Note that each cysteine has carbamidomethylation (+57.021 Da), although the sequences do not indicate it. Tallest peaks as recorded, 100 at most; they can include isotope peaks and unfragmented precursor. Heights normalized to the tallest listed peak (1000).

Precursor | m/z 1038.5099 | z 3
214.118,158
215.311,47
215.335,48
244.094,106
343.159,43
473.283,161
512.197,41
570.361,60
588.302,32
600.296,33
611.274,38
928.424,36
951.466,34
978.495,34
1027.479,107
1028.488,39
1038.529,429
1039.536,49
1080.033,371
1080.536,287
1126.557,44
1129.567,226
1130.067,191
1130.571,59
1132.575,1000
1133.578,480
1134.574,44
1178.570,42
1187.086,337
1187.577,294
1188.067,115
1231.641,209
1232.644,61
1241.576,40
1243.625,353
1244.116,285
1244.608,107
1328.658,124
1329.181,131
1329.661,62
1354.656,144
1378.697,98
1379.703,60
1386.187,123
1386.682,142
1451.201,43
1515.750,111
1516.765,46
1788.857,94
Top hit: VNEDGLLDVGAEISADHFVPGQYVDIQGR
Posterior probability: 0.99
Modifications: none
Chemical formula: C136H209N37O47
Precursor mass error: -0.7 ppm
Bond coverage: 16 of 28
Neutral mass: 3112.508 Da
Order not fixed by the main ion series: V1-N2, G5-L6, G10-E12, S14-D16, P20-G21, Q22-V24, I26-R29
Fragment annotation: 473.283 (y4); 588.302 (y5 +D); 978.495 (y8 +QYV); 1132.575 (y10 +PG); 1231.641 (y11 +V); 1378.697 (y12 +F); 1515.750 (y13 +H); 1788.857 (y16 +SAD); 951.466 (y17^2 +I); 1080.033 (y20^2 +GAE); 1129.567 (y21^2 +V); 1187.086 (y22^2 +D); 1243.625 (y23^2 +L); 1328.658 (y25^2 +GL); 1386.187 (y26^2 +D); 214.118 (b2 +VN); 343.159 (b3 +E); 1178.570 (y22-NH3^2); 611.274 (b6-NH3); 244.094 (NE internal); 1080.536 (y20^2 isotope); 1130.067 (y21^2 isotope); 1130.571 (y21^2 2nd isotope); 1133.578 (y10 isotope); 1134.574 (y10 2nd isotope); 1187.577 (y22^2 isotope); 1232.644 (y11 isotope); 1244.116 (y23^2 isotope); 1244.608 (y23^2 2nd isotope); 1379.703 (y12 isotope); 1386.682 (y26^2 isotope); 1516.765 (y13 isotope)

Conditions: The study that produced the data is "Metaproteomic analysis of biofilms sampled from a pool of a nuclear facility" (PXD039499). The digesting enzyme was trypsin. What were the spectra measured on? Q Exactive HF.